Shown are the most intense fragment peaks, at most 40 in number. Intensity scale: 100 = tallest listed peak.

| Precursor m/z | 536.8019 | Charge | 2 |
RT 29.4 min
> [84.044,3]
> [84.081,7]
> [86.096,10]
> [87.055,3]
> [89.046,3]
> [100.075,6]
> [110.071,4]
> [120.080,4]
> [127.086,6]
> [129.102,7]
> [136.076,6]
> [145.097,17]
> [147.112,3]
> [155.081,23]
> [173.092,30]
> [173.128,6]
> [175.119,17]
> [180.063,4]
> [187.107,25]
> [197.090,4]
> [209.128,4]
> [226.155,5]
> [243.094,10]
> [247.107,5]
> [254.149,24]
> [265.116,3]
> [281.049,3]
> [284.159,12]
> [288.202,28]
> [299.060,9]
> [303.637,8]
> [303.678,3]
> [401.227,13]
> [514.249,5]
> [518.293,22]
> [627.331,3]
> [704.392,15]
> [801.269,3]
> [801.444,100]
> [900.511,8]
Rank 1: ATVPK(+58.01)TEIR
ID confidence: favoured, 75%
Peak labels: 84.044: Imm-E-H2O; 86.096: Imm-L/I; 145.097: a2; 155.081: b2-H2O; 173.092: b2; 175.119: y1; 254.149: b3-H2O; 284.159: PK(+58.01) internal; 288.202: y2; 401.227: y6++; 514.249: PK(+58.01)TE internal; 518.293: y4; 627.331: PK(+58.01)TEI internal; 704.392: y5; 801.444: y6; 900.511: y7

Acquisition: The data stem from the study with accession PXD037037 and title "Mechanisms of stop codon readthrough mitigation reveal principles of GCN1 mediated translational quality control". Species in the dataset: Caenorhabditis elegans and Homo sapiens. Digestion of the proteins employed trypsin. Spectra were acquired by HCD fragmentation; the instrument was Q Exactive HF.